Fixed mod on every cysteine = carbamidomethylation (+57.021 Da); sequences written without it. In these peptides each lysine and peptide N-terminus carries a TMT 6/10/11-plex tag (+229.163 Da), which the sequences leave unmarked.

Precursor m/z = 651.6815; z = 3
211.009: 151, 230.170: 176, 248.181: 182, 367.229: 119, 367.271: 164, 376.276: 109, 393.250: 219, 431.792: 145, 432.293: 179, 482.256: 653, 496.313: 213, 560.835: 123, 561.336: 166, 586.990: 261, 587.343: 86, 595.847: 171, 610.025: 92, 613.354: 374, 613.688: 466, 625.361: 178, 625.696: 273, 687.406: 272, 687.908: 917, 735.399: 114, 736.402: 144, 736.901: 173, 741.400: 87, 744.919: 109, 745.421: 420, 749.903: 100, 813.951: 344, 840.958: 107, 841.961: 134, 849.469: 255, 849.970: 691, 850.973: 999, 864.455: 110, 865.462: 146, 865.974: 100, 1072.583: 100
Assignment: HDALS(+79.97)EEEKK
Confidence: firm, 99%
Mods: phosphorylation on S5
Share of listed intensity explained: 27%
Bond coverage: 7 of 9
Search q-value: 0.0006
Organism: Plasmodium falciparum
Measured neutral mass: 1952.023 Da
Marked peaks: 376.276: y1, 367.271: y2++, 431.792: y3++, 496.313: y4++, 560.835: y5++, 736.402: y8++, 367.229: b1, 482.256: b2, 687.406: y8-H3PO4++, 744.919: y9-H3PO4++, 735.399: b5-H3PO4, 230.170: cleaved tag, 561.336: y5++ iso1, 736.901: y8++ iso1

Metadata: The sample is from Plasmodium falciparum 3D7. Experimental condition: strain: 3D7 DiCre PP7-HA:loxP; material: schizonts (saponin-lysed parasite pellet); medium: RPMI 1640 with Albumax II in human erythrocytes; extract: SMOAC phosphopeptide enrichment, basic reversed-phase fractionation; tmt channels: vehicle (DMSO) vs rapamycin-induced PP7 disruption, 5 each; fraction: fraction 4. Digestion was done with trypsin. Acquisition details: instrument Orbitrap Eclipse, fragmentation CID.